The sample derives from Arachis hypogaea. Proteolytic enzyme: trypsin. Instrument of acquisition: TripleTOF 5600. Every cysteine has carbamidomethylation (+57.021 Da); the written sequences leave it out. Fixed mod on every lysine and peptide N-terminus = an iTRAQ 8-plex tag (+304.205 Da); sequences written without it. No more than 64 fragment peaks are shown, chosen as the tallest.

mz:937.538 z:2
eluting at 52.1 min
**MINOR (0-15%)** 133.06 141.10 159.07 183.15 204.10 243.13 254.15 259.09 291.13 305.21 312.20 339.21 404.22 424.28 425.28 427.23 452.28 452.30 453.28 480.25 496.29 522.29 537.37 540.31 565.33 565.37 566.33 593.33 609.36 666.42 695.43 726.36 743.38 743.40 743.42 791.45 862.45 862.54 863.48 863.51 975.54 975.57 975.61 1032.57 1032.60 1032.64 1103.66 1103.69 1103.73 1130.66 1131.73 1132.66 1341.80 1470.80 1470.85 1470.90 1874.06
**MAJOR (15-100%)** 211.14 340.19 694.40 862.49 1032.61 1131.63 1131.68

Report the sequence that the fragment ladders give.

The precursor at m/z 937.538, charge 2+, has a neutral mass of 1873.061 Da.

From the C-terminus, the y series, with water plus one proton (19.018) as its origin:
y1 133.06: +114.04 = N
y2 204.10: +71.04 = A
y3 291.13: +87.03 = S
y4 404.22: +113.09 = L/I
y ion 743.40: +339.18 = residues left unassigned
Last y ion to whole peptide (MH+): 1130.67 = residues left unassigned

b series, read from the N-terminus, starting from a proton (1.007):
b1 452.28: +451.27 = F with the terminal +304.21
b2 565.37: +113.09 = L/I
b3 694.40: +129.03 = E
b4 791.45: +97.05 = P
b5 862.49: +71.04 = A
b6 975.57: +113.08 = L/I
b7 1032.60: +57.03 = G
b8 1131.68: +99.08 = V
b ion 1470.85: +339.17 = residues left unassigned

These steps get as far as FLEPALGV[gap 339.17]LSAN, leaving the gaps open. Each L may be isoleucine.

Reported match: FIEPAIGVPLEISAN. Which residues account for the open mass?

339.17 Da is PLE, whose residues add up to 339.179.
The whole peptide comes to 1873.050 Da, against 1873.061 measured.

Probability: 0.99
Assignments: 1131.68 b8; 340.19 int(IEP); 694.40 b3; 211.14 int(PL); 862.49 b5; 975.57 b6; 743.40 y7; 452.28 b1; 565.37 b2; 183.15 int(PL-CO); 133.06 y1; 1874.06 precursor; 291.13 y3; 1032.60 b7; 404.22 y4; 204.10 y2; 1470.85 b11; 1341.80 b10; 305.21 whole tag; 666.42 a3; 243.13 int(IE); 424.28 a1; 254.15 int(GVP); 537.37 a2; 791.45 b4; 726.36 y7-NH3; 159.07 int(SA)